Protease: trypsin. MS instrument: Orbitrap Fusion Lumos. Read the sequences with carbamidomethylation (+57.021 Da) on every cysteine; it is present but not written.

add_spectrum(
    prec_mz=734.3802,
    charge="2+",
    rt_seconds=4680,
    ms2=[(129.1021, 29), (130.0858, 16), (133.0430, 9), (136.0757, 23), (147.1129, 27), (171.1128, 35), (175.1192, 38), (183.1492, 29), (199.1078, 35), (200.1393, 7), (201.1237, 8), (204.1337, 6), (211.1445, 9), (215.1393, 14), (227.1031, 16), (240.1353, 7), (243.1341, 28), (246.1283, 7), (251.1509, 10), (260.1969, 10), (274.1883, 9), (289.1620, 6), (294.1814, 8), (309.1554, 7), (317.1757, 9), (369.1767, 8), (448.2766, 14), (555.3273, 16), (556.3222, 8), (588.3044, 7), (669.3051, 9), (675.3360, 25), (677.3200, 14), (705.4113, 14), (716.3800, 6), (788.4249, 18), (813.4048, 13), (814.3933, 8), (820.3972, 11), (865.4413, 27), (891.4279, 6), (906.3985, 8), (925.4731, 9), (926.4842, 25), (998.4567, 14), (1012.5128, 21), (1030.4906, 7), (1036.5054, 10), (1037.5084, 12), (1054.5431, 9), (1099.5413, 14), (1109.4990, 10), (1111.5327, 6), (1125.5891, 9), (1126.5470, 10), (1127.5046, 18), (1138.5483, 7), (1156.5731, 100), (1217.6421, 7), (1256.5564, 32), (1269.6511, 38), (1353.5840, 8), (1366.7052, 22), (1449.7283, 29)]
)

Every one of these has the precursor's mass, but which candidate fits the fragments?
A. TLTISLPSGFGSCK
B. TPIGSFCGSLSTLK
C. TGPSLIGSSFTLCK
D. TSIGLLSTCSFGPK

B, which is TPIGSFCGSLSTLK.

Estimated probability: 0.99
Annotation: 129.1021 is y1-18 | 130.0858 is y1-17 | 133.0430 is immonium C(cam) | 147.1129 is y1 | 171.1128 is a2 | 199.1078 is b2 | 260.1969 is y2 | 294.1814 is b3-18 | 448.2766 is y4 | 675.3360 is y13-17^2+ | 705.4113 is y7 | 865.4413 is y8 | 1012.5128 is y9 | 1099.5413 is y10 | 1138.5483 is y11-18 | 1156.5731 is y11 | 1269.6511 is y12 | 1366.7052 is y13